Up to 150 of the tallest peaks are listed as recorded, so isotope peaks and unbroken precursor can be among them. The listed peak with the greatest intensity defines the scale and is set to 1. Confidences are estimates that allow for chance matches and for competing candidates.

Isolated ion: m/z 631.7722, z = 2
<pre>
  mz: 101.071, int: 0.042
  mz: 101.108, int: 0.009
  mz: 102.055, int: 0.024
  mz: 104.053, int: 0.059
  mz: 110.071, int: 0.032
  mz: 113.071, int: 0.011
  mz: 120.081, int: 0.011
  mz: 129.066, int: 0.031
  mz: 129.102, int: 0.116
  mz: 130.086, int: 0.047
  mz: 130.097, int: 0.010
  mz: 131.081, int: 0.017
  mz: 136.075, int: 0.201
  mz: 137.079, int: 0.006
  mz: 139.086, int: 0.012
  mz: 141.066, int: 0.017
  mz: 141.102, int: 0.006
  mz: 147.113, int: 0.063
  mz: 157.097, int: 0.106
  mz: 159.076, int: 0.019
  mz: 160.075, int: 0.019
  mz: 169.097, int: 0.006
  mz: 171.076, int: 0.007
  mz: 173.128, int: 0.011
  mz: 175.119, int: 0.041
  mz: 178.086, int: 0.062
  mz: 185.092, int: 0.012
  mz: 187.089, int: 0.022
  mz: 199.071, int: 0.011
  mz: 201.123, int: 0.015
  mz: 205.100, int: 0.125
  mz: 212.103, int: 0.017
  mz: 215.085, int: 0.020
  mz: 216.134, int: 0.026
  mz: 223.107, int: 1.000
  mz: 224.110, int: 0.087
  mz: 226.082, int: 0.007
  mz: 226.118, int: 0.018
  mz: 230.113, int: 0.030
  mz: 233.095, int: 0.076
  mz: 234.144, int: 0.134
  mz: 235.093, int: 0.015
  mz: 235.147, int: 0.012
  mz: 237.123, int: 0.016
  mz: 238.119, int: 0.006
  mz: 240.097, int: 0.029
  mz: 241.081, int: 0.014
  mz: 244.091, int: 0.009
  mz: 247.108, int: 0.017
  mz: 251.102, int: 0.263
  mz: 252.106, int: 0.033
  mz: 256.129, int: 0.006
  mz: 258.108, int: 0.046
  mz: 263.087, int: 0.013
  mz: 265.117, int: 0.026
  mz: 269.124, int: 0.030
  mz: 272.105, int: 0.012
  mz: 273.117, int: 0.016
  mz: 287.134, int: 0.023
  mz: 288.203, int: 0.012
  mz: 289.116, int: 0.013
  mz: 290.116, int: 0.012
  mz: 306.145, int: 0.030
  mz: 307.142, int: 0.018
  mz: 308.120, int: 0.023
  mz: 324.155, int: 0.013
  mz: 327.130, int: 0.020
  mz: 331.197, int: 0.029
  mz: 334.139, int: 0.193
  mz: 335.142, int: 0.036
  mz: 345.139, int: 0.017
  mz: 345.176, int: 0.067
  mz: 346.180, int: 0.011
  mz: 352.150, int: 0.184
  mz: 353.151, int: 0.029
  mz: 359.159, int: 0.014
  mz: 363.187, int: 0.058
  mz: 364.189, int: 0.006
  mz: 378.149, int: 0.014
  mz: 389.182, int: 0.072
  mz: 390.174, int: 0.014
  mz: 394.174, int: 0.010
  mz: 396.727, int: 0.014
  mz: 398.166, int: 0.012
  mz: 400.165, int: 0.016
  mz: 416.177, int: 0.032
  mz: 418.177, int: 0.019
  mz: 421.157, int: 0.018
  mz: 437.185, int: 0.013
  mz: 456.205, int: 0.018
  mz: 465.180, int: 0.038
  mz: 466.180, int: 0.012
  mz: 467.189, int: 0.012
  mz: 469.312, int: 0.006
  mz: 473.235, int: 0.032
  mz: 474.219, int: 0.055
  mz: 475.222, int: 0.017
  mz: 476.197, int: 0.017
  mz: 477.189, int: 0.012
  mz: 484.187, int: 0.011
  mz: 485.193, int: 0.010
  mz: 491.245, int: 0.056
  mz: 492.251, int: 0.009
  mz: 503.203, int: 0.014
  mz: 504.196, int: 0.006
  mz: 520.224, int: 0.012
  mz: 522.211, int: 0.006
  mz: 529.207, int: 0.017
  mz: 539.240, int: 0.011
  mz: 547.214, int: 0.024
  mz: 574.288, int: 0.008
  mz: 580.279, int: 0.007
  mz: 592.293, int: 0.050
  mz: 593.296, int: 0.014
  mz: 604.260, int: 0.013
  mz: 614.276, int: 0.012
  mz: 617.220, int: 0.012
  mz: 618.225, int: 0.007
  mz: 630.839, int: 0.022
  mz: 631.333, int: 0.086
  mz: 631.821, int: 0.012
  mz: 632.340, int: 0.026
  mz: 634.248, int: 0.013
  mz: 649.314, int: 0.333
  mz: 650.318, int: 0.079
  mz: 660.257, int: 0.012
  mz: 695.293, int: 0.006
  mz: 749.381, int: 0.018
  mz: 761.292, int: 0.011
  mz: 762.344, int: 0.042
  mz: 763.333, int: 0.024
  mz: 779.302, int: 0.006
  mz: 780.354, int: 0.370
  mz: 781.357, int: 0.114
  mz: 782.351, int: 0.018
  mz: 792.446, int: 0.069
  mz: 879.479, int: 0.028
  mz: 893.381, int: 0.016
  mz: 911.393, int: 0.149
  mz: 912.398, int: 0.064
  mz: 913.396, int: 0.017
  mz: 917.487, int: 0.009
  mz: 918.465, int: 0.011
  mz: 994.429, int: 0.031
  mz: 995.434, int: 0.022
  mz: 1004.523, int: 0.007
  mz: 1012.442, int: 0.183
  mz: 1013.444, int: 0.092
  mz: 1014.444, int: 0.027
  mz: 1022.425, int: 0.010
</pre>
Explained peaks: 147.113 = y1 +K, 234.144 = y2 +S, 363.187 = y3 +E, 491.245 = y4 +Q, 592.293 = y5 +T, 649.314 = y6 +G, 780.354 = y7 +M, 911.393 = y8 +M, 456.205 = y8++, 1012.442 = y9 +T, 251.102 = b2 +SY, 352.150 = b3 +T, 129.102 = y1-H2O, 130.086 = y1-NH3, 216.134 = y2-H2O, 345.176 = y3-H2O, 473.235 = y4-H2O, 474.219 = y4-NH3, 574.288 = y5-H2O, 762.344 = y7-H2O, 763.333 = y7-NH3, 893.381 = y8-H2O, 994.429 = y9-H2O, 233.095 = b2-H2O, 334.139 = b3-H2O, 465.180 = b4-H2O, 223.107 = a2, 324.155 = a3, 131.081 = GT-CO internal, 141.066 = GT-H2O internal, 159.076 = GT internal, 212.103 = TQ-H2O internal, 230.113 = TQ internal, 235.093 = MM-CO internal, 237.123 = YT-CO internal, 240.097 = QE-H2O internal, 247.108 = YT-H2O internal, 258.108 = QE internal, 263.087 = MM internal, 265.117 = YT internal, 269.124 = GTQ-H2O internal, 272.105 = MGT-H2O internal, 287.134 = GTQ internal, 290.116 = MGT internal, 327.130 = QES-H2O internal, 345.139 = QES internal, 359.159 = TQE internal, 416.177 = GTQE internal, 418.177 = MGTQ internal, 421.157 = TMMG internal, 101.071 = imm. Q, 101.108 = imm. K, 102.055 = imm. E, 104.053 = imm. M, 136.075 = imm. Y, 137.079 = imm. Y isotope, 224.110 = a2 isotope, 235.147 = y2 isotope, 252.106 = b2 isotope, 335.142 = b3-H2O isotope, 346.180 = y3-H2O isotope, 353.151 = b3 isotope, 364.189 = y3 isotope, 466.180 = b4-H2O isotope, 475.222 = y4-NH3 isotope, 492.251 = y4 isotope, 593.296 = y5 isotope, 650.318 = y6 isotope, 781.357 = y7 isotope, 912.398 = y8 isotope, 913.396 = y8 2nd isotope, 995.434 = y9-H2O isotope, 1013.444 = y9 isotope, 1014.444 = y9 2nd isotope
Match: SYTMMGTQESK
Reliability: 99%
Close rivals: none close
Modifications: none
Chemical formula: C51H83N13O20S2
Monoisotopic mass: 1261.5319 Da
Precursor mass error: -1.6 ppm
Backbone bonds with an ion: 9 of 10
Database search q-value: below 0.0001
Measured neutral mass: 1261.530 Da

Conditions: Sample organism: Drosophila melanogaster. The peptides result from digestion with trypsin. Mass spectrometer Q Exactive, fragmentation HCD.